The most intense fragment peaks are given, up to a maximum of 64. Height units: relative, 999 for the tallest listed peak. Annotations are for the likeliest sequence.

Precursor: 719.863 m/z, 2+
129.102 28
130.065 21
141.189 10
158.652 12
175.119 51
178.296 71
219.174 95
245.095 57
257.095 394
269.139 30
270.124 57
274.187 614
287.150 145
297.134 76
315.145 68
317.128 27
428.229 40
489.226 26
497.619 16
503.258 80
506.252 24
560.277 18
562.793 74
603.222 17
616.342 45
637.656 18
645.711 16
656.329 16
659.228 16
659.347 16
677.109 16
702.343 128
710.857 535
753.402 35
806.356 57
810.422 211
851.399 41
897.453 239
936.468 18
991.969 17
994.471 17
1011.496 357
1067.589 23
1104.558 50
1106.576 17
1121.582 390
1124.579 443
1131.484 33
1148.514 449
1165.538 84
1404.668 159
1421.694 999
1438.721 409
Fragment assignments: y1 (175.119) | y2 (274.187) | y4 (503.258) | y5 (616.342) | y6 (753.402) | y7 (810.422) | y8 (897.453) | y9 (1011.496) | y9^2 (506.252) | y10 (1124.579) | y10^2 (562.793) | b2 (315.145) | b3 (428.229) | b8 (936.468) | b10 (1165.538) | y9-NH3 (994.471) | y10-H2O (1106.576) | b2-H2O (297.134) | b7-NH3 (806.356) | b10-NH3 (1148.514) | a2 (287.150) | parent-H2O^2 (710.857) | parent (1438.721)
Likeliest peptide: QWLNSGHINDVR
Estimated probability: 0.99
Formula: C62H95N21O19
Bond coverage: 9 of 11
Source protein: Protein phosphatase 1 regulatory subunit 12A (PPP1R12A, O14974)
Species: Homo sapiens
Neutral mass: 1437.711 Da

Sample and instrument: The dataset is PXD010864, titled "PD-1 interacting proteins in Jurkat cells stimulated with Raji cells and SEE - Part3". This sample is of Homo sapiens origin. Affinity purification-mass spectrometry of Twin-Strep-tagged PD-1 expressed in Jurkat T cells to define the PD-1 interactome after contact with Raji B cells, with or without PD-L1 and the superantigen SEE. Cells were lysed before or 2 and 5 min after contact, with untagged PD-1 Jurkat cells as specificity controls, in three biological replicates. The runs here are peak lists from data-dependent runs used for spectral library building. Experimental condition: strain: Jurkat T cells with Raji B cells; material: cell lysate; extract: Strep-Tactin affinity purification of PD-1 complexes. enzyme=trypsin. These spectra were measured on Orbitrap Fusion Lumos. Fragments with a clear isotope pattern were recalculated as singly charged ions.